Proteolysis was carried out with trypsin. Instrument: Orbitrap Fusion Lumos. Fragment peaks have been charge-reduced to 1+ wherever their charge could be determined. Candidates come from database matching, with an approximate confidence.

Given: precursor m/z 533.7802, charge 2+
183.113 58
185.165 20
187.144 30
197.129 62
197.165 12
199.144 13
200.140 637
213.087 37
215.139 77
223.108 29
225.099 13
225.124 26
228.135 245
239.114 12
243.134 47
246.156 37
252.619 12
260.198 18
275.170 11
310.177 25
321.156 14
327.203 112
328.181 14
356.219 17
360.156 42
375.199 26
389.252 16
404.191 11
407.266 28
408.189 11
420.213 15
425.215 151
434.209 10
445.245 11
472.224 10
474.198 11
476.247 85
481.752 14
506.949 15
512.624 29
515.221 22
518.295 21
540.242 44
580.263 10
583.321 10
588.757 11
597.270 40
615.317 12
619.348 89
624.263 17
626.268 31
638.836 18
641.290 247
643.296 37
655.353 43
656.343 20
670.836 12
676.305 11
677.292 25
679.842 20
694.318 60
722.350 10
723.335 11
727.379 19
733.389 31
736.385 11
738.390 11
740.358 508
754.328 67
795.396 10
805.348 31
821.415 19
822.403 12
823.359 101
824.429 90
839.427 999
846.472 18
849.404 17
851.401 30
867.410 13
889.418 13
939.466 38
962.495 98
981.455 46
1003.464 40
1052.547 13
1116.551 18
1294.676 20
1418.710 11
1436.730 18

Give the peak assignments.
839.43 [y7]; 200.14 [a2]; 740.36 [y6]; 641.29 [y5]; 228.14 [b2]; 425.22 [y3]; 327.20 [b3]; 540.24 [y4]; 310.18 [b3-NH3]; 821.42 [y7-H2O]; 624.26 [y5-NH3]; 420.21 [y7(2+)]; 321.16 [y2-NH3]; 199.14 [internal-VV]; 822.40 [y7-NH3]; 408.19 [y3-NH3]; 723.34 [y6-NH3]; 722.35 [y6-H2O]

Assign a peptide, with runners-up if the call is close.
NIVVTDSYR, 99%

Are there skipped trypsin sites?
No, none.

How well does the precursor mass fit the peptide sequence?
The expected m/z is 533.7800, making the error +0.4 ppm.